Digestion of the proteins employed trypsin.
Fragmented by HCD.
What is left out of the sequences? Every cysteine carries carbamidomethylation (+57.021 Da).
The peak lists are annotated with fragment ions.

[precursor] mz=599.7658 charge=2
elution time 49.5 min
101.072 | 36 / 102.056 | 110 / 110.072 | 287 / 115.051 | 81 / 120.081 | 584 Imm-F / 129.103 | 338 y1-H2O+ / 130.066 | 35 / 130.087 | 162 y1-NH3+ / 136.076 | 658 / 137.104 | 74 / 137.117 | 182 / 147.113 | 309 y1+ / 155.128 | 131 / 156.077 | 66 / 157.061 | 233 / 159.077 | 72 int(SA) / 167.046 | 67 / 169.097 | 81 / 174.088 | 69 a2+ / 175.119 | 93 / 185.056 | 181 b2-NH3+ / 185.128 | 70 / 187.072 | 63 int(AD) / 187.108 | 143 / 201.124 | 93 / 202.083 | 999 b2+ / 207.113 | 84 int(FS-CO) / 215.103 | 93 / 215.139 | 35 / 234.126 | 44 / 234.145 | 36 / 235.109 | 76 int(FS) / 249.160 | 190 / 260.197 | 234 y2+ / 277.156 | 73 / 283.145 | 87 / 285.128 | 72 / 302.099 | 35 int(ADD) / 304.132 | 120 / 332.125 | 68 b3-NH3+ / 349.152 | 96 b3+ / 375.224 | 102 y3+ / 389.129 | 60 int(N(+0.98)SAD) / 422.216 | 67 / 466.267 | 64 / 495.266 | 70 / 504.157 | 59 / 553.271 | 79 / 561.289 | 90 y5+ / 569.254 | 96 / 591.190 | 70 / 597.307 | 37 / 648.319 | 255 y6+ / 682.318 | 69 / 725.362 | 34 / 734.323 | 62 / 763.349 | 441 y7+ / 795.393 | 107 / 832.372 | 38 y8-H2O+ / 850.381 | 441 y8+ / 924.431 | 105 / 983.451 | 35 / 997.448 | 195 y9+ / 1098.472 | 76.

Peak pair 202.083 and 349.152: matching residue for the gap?
The step is 147.069; phenylalanine (F) has residue mass 147.068 and matches it.

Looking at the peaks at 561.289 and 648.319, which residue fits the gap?
The gap equals 87.030 and corresponds to serine (S), which has a residue mass of 87.032.

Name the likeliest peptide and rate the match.
SNFSN(+0.98)SADDIK
Match probability: 0.99

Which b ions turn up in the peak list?
b2 and b3.

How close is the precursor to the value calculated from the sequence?
Since the calculated m/z is 599.7648, the error works out to +1.7 ppm.

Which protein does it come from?
Chromobox protein homolog 5 (CBX5, P45973), residues 92 to 102.

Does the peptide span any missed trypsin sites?
Zero missed sites.